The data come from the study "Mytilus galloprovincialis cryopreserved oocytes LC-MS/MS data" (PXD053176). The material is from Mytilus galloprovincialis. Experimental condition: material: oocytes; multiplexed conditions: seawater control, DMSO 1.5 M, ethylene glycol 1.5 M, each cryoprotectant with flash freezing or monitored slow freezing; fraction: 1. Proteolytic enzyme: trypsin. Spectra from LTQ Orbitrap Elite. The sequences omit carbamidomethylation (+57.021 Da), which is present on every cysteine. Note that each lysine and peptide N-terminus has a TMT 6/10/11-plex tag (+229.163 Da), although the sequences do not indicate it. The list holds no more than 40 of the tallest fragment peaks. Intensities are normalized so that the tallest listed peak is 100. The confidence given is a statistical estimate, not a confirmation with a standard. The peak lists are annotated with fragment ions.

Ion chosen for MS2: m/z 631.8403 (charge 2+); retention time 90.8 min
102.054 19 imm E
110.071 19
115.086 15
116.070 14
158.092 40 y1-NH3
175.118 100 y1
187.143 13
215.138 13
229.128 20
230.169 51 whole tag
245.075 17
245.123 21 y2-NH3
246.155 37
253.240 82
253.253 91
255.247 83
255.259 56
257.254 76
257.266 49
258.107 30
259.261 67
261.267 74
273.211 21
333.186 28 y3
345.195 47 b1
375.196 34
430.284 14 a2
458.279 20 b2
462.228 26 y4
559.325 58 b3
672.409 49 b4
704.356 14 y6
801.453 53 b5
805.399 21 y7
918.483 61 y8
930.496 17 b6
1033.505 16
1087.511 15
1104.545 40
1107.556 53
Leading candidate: DLTLEEASR - 99%
PTMs: only the fixed ones
Monoisotopic mass: 1261.6717 Da
Precursor mass error: -4.5 ppm
Matched intensity: 41%
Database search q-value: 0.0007
Taxon: Mytilus galloprovincialis
Measured neutral mass: 1261.666 Da
Order not fixed by the main ion series: A7-S8